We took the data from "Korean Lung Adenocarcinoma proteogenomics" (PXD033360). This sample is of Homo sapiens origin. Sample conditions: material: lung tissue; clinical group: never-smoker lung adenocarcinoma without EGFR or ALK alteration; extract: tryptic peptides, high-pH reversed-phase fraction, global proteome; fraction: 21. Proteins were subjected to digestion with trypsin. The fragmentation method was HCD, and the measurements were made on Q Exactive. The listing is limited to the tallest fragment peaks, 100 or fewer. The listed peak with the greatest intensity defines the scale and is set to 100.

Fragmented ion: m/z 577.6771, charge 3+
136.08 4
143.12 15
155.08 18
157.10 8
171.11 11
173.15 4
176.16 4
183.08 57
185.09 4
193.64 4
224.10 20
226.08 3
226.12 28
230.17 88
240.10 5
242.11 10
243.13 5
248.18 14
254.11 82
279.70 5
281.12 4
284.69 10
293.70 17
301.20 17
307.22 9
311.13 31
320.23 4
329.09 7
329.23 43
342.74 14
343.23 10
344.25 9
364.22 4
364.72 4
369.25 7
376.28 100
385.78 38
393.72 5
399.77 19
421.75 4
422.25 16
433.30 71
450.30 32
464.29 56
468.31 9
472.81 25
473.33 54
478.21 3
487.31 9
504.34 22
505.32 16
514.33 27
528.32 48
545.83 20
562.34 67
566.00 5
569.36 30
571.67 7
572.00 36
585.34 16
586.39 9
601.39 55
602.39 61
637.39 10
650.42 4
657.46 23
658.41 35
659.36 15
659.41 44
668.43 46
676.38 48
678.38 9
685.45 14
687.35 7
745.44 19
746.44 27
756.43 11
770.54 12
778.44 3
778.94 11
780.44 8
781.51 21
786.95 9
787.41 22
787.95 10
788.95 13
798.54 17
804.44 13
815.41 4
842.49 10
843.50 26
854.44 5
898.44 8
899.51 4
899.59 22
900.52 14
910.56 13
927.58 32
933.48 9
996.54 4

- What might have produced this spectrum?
  [+229.1629]-RVTVLEQNGEK[+229.1629]
Match confidence: 99%

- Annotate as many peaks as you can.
  376.28 -> y1, 505.32 -> y2, 562.34 -> y3, 676.38 -> y4, 804.44 -> y5, 933.48 -> y6, 193.64 -> b1++, 586.39 -> b3, 293.70 -> b3++, 685.45 -> b4, 343.23 -> b4++, 798.54 -> b5, 399.77 -> b5++, 927.58 -> b6, 464.29 -> b6++, 528.32 -> b7++, 585.34 -> b8++, 678.38 -> b10++, 487.31 -> y2-H2O, 659.36 -> y4-NH3, 393.72 -> y5-H2O++, 468.31 -> b2-NH3, 569.36 -> b3-NH3, 284.69 -> b3-H2O++, 668.43 -> b4-NH3, 781.51 -> b5-NH3, 910.56 -> b6-NH3, 657.46 -> a4, 770.54 -> a5, 899.59 -> a6, 571.67 -> precursor-H2O+++, 572.00 -> precursor-NH3+++, 230.17 -> whole tag